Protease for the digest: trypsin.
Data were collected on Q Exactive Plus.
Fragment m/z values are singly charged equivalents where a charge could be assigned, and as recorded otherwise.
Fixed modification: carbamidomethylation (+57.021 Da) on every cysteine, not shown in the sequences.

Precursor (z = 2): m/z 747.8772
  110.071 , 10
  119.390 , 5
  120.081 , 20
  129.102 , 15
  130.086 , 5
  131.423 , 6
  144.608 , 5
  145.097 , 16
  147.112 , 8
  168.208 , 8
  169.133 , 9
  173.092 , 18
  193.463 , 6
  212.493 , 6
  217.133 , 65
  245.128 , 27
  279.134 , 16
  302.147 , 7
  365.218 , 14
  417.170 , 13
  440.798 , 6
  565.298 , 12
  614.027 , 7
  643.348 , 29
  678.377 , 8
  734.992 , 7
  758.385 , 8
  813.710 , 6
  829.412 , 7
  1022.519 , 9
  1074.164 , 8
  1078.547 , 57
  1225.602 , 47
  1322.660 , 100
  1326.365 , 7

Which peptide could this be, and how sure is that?
ATPFGN[+0.9840]DLLAEFAK 90%

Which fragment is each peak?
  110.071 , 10 [?]
  119.390 , 5 [?]
  120.081 , 20 [F immonium]
  129.102 , 15 [y1-H2O]
  130.086 , 5 [y1-NH3]
  131.423 , 6 [?]
  144.608 , 5 [?]
  145.097 , 16 [a2]
  147.112 , 8 [y1]
  168.208 , 8 [?]
  169.133 , 9 [?]
  173.092 , 18 [b2]
  193.463 , 6 [?]
  212.493 , 6 [?]
  217.133 , 65 [internal PF-CO]
  245.128 , 27 [internal PF]
  279.134 , 16 [?]
  302.147 , 7 [?]
  365.218 , 14 [y3]
  417.170 , 13 [?]
  440.798 , 6 [?]
  565.298 , 12 [y5]
  614.027 , 7 [?]
  643.348 , 29 [?]
  678.377 , 8 [y6]
  734.992 , 7 [?]
  758.385 , 8 [?]
  813.710 , 6 [?]
  829.412 , 7 [?]
  1022.519 , 9 [?]
  1074.164 , 8 [?]
  1078.547 , 57 [y10]
  1225.602 , 47 [y11]
  1322.660 , 100 [y12]
  1326.365 , 7 [?]

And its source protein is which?
Predicted pyrophosphatase or phosphodiesterase, AlkP superfamily (SAMN05444388_102662, A0A1M5JRF8), residues 259 to 272 (not unique: other genes encoding it, 1).